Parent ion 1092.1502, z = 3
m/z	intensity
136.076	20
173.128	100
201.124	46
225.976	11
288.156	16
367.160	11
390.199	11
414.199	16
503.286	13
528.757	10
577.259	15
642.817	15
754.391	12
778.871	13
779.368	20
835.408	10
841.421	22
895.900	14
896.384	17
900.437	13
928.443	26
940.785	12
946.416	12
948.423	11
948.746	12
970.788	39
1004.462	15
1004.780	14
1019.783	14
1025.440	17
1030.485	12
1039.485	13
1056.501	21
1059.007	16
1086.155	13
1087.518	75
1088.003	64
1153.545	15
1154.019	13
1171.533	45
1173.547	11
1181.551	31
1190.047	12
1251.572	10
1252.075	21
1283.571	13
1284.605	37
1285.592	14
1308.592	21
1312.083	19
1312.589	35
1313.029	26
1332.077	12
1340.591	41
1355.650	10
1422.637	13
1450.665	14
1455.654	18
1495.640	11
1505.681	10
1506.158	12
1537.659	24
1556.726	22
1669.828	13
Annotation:
136.08 immonium Y
173.13 a2
201.12 b2
288.16 b3
390.20 y3
414.20 b5-H2O
503.29 y4
528.76 y9^2
577.26 b6-H2O
642.82 y11^2
754.39 y6
778.87 y14^2
779.37 y14^2 13C
835.41 y15^2
841.42 y7
928.44 y8
1030.49 y19^2
1039.49 y9-NH3
1056.50 y9
1059.01 y20^2
1086.16 p-H2O^3
1087.52 y21^2
1153.55 y10-H2O
1171.53 y10
1181.55 y23^2
1251.57 y25-CH4SO^2
1252.08 y25-CH4SO^2 13C
1283.57 y25^2
1284.61 y11
1308.59 y27-CH4SO^2
1312.08 y26^2
1312.59 y26^2 13C
1332.08 y27-NH3^2
1340.59 y27^2
1355.65 y12
1537.66 y31^2
1556.73 y14
1669.83 y15
Rank 1: TVSSGYGGGM(ox)GMGGGGFELSNALDQSSGH(cam)LNEK - 65%; or TVSSGYGGGMGM(ox)GGGGFELSNALDQSSGH(cam)LNEK - 5%

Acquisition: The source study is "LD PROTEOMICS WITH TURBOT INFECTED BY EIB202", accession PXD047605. The sample derives from Scophthalmus maximus. Sample conditions: material: liver lipid droplets; time: 48 hours post-injection; treatment: PBS injection (control). Proteolytic enzyme: trypsin. Recorded with HCD fragmentation (instrument: Q Exactive HF).